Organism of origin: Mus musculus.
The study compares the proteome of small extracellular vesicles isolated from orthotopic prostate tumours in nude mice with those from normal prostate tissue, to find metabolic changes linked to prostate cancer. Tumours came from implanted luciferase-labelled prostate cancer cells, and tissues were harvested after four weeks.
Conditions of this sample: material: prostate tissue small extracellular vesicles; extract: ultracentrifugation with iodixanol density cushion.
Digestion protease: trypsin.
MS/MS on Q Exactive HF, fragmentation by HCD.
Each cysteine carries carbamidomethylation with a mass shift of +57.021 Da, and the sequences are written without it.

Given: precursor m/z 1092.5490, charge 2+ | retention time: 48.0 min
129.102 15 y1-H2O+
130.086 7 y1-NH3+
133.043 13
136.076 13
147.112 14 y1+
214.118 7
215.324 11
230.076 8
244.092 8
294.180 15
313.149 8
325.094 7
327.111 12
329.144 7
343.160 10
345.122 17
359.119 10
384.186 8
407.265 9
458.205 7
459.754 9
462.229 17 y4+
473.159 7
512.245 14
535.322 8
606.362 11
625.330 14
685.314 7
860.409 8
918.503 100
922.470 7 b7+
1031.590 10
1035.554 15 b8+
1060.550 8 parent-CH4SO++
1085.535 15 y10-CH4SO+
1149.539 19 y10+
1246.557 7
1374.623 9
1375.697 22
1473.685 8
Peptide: KIEFEQFLPMM(ox)QAISNNK (very low, 30%); or KIEFEQFLPM(ox)MQAISNNK (very low, 30%); or none of these (low, 40%)
The site of the modification is ambiguous.
Measured neutral mass: 2183.083 Da